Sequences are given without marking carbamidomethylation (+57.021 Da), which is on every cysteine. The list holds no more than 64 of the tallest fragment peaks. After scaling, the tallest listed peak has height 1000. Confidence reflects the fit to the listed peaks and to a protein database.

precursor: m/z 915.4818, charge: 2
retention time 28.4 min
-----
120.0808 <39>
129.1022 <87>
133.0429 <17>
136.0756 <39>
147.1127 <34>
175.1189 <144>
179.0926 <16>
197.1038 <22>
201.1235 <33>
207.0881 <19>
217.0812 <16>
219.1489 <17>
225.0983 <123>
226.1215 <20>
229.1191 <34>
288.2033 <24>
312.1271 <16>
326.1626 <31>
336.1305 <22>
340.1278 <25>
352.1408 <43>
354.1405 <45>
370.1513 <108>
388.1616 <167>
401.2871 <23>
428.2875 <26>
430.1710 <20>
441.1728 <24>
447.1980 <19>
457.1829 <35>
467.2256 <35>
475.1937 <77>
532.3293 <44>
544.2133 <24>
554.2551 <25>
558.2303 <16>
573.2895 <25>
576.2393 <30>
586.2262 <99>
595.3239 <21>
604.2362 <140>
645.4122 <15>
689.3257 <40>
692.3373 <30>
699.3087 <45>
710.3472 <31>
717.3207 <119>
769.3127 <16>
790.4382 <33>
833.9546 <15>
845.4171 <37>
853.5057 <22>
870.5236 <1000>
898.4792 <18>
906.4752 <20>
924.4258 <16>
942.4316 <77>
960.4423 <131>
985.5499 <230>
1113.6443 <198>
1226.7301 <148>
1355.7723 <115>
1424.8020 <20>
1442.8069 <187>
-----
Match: YSHSELKDPQIMLLR (confident, 99%)
PTMs: none
Molecular formula: C81H132N22O24S
Monoisotopic mass: 1828.9506 Da
Cleavages seen: 13 of 14
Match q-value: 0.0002
Measured neutral mass: 1828.949 Da
Fragment ions: 175.1189 y(1) +R; 288.2033 y(2) +L; 401.2871 y(3) +L; 532.3293 y(4) +M; 645.4122 y(5) +I; 870.5236 y(7) +PQ; 985.5499 y(8) +D; 1113.6443 y(9) +K; 1226.7301 y(10) +L; 1355.7723 y(11) +E; 1442.8069 y(12) +S; 790.4382 y(13)(2+) +H; 833.9546 y(14)(2+) +S; 388.1616 b(3) +YSH; 475.1937 b(4) +S; 604.2362 b(5) +E; 717.3207 b(6) +L; 845.4171 b(7) +K; 960.4423 b(8) +D; 1424.8020 y(12)-H2O; 370.1513 b(3)-H2O; 457.1829 b(4)-H2O; 586.2262 b(5)-H2O; 699.3087 b(6)-H2O; 942.4316 b(8)-H2O; 447.1980 a(4); 576.2393 a(5); 689.3257 a(6); 906.4752 prec-H2O(2+); 197.1038 internal-SH-CO; 207.0881 internal-SH-H2O; 217.0812 internal-SE; 225.0983 internal-SH; 336.1305 internal-HSE-H2O; 354.1405 internal-HSE; 441.1728 internal-SHSE; 467.2256 internal-HSEL; 136.0756 immonium Y

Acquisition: Digestion of the proteins employed trypsin. Precursors were fragmented using HCD; instrument: Q Exactive HF.